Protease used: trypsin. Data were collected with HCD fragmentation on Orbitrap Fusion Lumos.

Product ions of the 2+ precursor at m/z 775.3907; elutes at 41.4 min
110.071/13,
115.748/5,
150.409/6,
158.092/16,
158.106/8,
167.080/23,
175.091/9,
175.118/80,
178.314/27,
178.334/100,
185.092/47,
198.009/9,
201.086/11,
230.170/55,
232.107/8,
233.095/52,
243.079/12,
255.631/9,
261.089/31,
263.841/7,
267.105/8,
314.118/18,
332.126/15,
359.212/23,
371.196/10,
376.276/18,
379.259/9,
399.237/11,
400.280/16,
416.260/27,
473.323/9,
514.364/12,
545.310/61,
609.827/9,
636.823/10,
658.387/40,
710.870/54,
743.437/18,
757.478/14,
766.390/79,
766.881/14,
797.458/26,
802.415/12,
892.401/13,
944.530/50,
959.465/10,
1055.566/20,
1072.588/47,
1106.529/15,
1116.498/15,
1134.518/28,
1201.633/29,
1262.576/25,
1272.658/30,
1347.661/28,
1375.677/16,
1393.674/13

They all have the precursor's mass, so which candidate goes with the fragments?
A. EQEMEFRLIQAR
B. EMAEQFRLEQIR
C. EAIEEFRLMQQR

B, sequence EMAEQFRLEQIR. Matches among the b and y ions: 3 for A, 12 for B and 4 for C.

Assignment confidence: secure
Ion assignments: 175.118 -> y1+ | 766.390 -> parent-H2O++ | 545.310 -> y4+ | 710.870 -> y11++ | 233.095 -> a2+ | 944.530 -> y7-NH3+ | 1072.588 -> y8-NH3+ | 658.387 -> y5+ | 261.089 -> b2+ | 1272.658 -> y10-NH3+ | 1201.633 -> y9-NH3+ | 1134.518 -> b9+ | 1347.661 -> a11+ | 416.260 -> y3+ | 797.458 -> y6-NH3+ | 1262.576 -> b10+ | 314.118 -> b3-H2O+ | 1375.677 -> b11+ | 158.092 -> y1-NH3+ | 1106.529 -> a9+ | 1116.498 -> b9-H2O+ | 332.126 -> b3+ | 766.881 -> parent-NH3++ | 892.401 -> b7+ | 243.079 -> b2-H2O+ | 399.237 -> y3-NH3+ | 201.086 -> internal-AE | 609.827 -> y9++